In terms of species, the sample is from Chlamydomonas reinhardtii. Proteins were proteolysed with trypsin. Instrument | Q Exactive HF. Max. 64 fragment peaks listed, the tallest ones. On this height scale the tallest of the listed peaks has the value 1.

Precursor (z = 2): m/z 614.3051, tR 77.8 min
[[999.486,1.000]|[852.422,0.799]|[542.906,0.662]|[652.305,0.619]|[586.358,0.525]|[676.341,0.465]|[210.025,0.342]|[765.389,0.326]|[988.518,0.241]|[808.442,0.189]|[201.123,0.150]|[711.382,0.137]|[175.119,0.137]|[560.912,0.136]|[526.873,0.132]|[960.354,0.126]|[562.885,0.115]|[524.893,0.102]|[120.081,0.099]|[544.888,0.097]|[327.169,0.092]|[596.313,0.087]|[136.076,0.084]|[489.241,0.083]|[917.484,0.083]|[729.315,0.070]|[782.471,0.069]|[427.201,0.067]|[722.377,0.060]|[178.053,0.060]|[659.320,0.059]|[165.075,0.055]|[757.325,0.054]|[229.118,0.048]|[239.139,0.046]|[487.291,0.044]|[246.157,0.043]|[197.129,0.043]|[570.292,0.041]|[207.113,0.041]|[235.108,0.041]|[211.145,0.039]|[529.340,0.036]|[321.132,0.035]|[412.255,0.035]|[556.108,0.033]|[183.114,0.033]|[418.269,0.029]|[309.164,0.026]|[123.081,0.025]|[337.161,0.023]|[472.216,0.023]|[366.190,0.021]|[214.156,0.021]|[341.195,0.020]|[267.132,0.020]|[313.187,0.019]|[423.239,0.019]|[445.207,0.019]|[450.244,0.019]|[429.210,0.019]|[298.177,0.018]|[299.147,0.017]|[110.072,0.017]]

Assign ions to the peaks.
{"imm F": 120.081, "imm Y": 136.076, "y1": 175.119, "a2": 201.123, "internal FS-CO": 207.113, "b2": 229.118, "internal FS": 235.108, "y2": 246.157, "b4-H2O": 445.207, "y4-NH3": 472.216, "y4": 489.241, "y5": 652.305, "y6": 765.389, "y7": 852.422, "y8": 999.486}

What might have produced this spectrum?
EVFSLYNEAR
Probability correct: 99%

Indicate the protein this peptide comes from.
Peptidyl serine alpha-galactosyltransferase (SGT1, H3JU05), residues 394 to 403 (other genes whose proteins hold it: 1).

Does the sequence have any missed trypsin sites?
Zero missed sites.